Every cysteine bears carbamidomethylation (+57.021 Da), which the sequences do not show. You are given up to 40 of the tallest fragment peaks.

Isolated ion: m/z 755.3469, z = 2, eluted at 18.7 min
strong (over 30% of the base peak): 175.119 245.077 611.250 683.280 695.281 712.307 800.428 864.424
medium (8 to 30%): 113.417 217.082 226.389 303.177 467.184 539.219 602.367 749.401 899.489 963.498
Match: DESTNVDM(ox)SLVQR
Estimated confidence: 0.99
Runners-up: none in contention
PTMs: oxidation on M8 | Formula: C59H100N18O26S | Error: +1.0 ppm | Explained intensity: 54% | Cleavages seen: 7 of 12 | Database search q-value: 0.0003 | Protein match: Annexin A11 (Anxa11, P97384) | Protein's organism: Mus musculus
Matched peaks: y1 175.12; a2 217.08; b2 245.08; y2 303.18; y5 602.37; y6 749.40; y7-CH4SO 800.43; y7 864.42; y8 963.50

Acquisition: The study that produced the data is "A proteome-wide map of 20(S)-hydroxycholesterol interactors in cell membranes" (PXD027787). The analysed material came from Mus musculus. Recorded for this sample: strain: NIH3T3; material: cell lysate; extract: biotinylated 20(S)-hydroxycholesterol probe pulldown. The peptides come from proteins digested with trypsin. Fragmentation | HCD.